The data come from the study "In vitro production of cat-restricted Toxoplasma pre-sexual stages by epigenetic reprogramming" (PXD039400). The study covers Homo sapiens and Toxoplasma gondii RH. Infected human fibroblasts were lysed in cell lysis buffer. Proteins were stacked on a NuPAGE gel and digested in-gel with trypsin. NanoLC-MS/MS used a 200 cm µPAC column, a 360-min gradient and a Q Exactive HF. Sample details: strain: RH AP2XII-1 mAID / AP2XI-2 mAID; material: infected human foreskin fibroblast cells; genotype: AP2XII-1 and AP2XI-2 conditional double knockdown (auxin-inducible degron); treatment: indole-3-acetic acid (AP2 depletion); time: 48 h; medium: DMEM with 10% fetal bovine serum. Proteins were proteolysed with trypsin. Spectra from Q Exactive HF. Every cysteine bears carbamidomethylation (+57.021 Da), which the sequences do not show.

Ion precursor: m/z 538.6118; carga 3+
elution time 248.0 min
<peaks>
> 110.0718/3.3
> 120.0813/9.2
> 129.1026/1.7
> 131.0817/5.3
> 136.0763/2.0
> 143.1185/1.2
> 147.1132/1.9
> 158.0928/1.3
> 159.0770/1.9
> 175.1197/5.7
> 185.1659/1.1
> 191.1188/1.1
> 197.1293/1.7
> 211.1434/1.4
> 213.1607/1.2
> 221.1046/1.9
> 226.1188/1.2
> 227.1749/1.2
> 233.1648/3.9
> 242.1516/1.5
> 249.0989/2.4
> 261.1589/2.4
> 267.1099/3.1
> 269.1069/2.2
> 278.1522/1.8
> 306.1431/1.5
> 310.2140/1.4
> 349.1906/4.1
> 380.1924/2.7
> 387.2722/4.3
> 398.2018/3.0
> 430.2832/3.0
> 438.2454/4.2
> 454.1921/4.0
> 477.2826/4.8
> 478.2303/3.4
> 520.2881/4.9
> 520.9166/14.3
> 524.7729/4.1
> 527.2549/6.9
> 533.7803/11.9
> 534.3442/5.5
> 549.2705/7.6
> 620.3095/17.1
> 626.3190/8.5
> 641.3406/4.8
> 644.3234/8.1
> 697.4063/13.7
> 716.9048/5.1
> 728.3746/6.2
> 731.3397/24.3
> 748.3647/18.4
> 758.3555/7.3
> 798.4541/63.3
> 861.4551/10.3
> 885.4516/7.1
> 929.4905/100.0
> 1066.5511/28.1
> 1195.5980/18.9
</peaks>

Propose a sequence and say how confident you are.
SAFLEHMTYFLVR - near certain

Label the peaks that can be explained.
110.0718: imm(H)
120.0813: imm(F)
131.0817: a2
136.0763: imm(Y)
158.0928: y1-NH3
159.0770: b2
175.1197: y1
185.1659: internal LV-CO
213.1607: internal LV
233.1648: internal FL-CO
249.0989: internal EH-H2O
261.1589: internal FL
267.1099: internal EH
269.1069: internal HM
278.1522: a3
306.1431: b3
380.1924: internal LEH
387.2722: y3
524.7729: y8-H2O(2+)
533.7803: y8(2+)
534.3442: y4
697.4063: y5
728.3746: y11(2+)
798.4541: y6
929.4905: y7
1066.5511: y8
1195.5980: y9

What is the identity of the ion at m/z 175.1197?
The ion y1 accounts for m/z 175.1197: the last residue (R), charge 1+.

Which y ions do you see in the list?
y1, y3, y4, y5, y6, y7, y8, y9 and y11.

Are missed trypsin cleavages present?
None present.